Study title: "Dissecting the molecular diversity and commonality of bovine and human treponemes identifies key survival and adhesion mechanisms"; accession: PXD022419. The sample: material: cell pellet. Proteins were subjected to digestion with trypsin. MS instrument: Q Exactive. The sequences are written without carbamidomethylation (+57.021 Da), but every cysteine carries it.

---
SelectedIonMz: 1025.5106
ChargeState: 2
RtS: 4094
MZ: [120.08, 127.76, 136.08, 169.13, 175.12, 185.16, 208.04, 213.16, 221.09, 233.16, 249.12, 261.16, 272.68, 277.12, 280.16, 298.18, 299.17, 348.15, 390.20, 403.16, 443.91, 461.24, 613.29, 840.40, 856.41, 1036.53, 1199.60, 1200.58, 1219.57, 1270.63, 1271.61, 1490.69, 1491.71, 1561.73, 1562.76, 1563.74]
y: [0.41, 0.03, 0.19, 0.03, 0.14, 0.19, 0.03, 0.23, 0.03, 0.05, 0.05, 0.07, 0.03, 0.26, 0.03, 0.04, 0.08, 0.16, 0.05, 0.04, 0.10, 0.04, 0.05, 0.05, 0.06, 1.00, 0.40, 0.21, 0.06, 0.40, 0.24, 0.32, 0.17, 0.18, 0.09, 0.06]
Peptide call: VLFEAGYAYPVTMNATFR
Assignment confidence: 90%
Elemental formula: C96H140N22O26S
Precursor error: +1.8 ppm
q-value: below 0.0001
Protein match: Helix-turn-helix domain-containing protein (FUT82_16235, A0A0B7H1F1)
Residues: 272-289
Observed mass: 2049.007 Da
Residues the ladder does not order: V1-L2, F3-Y7, P10-V11, T12-F17
Fragment matches:
1036.53,y(9)
120.08,immonium F
1270.63,y(11)
1199.60,y(10)
277.12,int FE
213.16,b(2)
136.08,immonium Y
185.16,a(2)
348.15,int FEA
175.12,y(1)
261.16,int LF
840.40,y(7)
233.16,int LF-CO
249.12,int TF
390.20,int LFE
461.24,int LFEA
221.09,int GY